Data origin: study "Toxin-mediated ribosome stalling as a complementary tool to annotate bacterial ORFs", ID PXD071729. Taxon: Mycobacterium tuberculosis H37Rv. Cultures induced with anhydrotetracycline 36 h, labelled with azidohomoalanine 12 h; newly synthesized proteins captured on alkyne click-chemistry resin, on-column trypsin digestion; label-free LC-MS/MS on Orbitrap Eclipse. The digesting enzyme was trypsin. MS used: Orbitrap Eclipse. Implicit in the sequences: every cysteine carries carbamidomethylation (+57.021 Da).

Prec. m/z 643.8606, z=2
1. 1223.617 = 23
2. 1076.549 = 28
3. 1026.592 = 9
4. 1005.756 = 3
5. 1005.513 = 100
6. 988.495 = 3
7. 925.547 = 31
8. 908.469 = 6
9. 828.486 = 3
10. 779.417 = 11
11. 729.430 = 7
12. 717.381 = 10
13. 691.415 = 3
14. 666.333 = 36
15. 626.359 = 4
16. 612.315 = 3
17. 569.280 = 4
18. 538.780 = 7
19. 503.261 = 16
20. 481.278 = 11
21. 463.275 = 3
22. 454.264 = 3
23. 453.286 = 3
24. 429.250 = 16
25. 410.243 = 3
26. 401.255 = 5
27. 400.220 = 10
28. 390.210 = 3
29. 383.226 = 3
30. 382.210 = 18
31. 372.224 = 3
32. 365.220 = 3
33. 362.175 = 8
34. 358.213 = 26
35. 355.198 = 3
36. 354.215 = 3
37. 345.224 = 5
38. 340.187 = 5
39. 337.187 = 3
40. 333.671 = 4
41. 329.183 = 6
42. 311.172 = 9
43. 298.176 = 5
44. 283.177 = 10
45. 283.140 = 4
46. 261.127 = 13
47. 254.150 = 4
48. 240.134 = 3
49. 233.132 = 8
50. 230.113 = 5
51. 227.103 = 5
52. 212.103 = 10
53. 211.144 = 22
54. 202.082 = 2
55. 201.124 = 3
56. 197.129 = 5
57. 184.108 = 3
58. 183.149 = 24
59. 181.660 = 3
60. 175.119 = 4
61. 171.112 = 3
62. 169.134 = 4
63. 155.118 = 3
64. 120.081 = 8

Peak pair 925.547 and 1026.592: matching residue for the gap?
Taking the difference yields 101.045, in agreement with threonine (T), residue mass 101.048.

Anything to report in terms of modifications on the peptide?
Yes. What should be reported: oxidation on M1.

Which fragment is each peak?
* 175.119 = y1
* 197.129 = b2-CH4SO
* 233.132 = a2
* 261.127 = b2
* 298.176 = b3-CH4SO
* 345.224 = y3
* 362.175 = b3
* 365.220 = y7^2
* 454.264 = y9-H2O^2
* 463.275 = y9^2
* 729.430 = y7
* 828.486 = y8
* 925.547 = y9
* 1026.592 = y10

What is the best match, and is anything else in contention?
M(+15.99)ITPVGVLDLGR
Assignment confidence: secure
Next best: nothing close
Apparently also in the isolation window: AGTVAVPLFAPELPGHAER [z=3] - b3 230.113, b4 329.183, b5 400.220, y5 569.280, y6 666.333, y7 779.417, y9 1005.513, y10 1076.549, y11 1223.617